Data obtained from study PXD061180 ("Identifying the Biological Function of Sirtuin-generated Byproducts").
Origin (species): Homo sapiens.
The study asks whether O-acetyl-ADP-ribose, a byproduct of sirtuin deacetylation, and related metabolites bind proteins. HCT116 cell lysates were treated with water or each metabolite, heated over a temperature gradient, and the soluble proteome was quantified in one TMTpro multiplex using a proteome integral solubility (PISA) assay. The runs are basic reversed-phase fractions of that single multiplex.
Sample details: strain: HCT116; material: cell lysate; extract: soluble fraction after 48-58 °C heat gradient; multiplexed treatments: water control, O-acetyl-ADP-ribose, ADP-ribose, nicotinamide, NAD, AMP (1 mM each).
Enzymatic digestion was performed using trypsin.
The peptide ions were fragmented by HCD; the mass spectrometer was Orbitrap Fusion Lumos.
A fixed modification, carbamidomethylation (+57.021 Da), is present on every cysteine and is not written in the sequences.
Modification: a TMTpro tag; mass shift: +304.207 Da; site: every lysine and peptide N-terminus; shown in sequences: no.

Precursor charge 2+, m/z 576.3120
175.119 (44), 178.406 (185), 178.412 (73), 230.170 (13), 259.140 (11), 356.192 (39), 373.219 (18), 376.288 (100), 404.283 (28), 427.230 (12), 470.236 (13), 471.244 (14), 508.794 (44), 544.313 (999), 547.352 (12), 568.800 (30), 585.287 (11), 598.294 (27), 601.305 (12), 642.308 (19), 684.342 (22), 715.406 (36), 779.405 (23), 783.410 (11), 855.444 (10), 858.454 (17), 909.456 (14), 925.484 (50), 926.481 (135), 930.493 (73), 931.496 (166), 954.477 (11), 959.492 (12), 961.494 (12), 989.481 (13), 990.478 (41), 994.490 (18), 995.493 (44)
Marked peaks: y1 175.119, y3 373.219, y5 601.305, b1 404.283, b4 779.405, y2-NH3 259.140, y3-NH3 356.192, y4-NH3 470.236, y6-CH4SO 684.342, b4-CH4SO 715.406, b5-H2O 858.454, b6-H2O 959.492, a1 376.288, p-CH4SO(2+) 544.313
Sequence: VM(ox)NNPTR
Est. probability: 65%
Neutral mass: 1150.609 Da